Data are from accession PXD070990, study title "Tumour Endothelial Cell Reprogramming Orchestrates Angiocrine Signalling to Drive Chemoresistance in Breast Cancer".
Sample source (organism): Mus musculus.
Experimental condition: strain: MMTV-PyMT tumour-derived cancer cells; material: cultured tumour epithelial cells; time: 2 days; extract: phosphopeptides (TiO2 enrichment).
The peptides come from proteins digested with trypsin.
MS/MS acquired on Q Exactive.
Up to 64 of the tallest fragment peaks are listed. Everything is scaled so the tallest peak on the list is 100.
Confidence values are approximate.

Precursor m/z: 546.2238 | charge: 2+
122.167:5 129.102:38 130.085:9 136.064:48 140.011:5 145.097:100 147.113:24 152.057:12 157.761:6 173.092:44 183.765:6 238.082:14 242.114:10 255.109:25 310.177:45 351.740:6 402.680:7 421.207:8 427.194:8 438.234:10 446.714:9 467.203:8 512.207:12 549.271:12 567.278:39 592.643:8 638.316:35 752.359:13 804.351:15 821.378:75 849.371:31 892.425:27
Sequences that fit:
  TAS[+79.9663]NAEQYK (high, 99%)
Mods: phosphorylation on S3 | Molecular formula: C42H67N12O20P | Mass error: -0.2 ppm | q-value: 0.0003 | From protein: Actin filament-associated protein 1 (Afap1, Q80YS6) | Location: 547-555 | Measured neutral mass: 1090.433 Da | Residues whose order the peaks leave open: T1-A2
Peak assignments: y1-H2O (129.102); y1-NH3 (130.085); a2 (145.097); y1 (147.113); b2 (173.092); b3-H3PO4 (242.114); y2 (310.177); y3-NH3 (421.207); b5-H3PO4 (427.194); y3 (438.234); y8-H3PO4²⁺ (446.714); y4-H2O (549.271); y4 (567.278); y5 (638.316); y6 (752.359); y7-H3PO4 (821.378); y8-H3PO4 (892.425)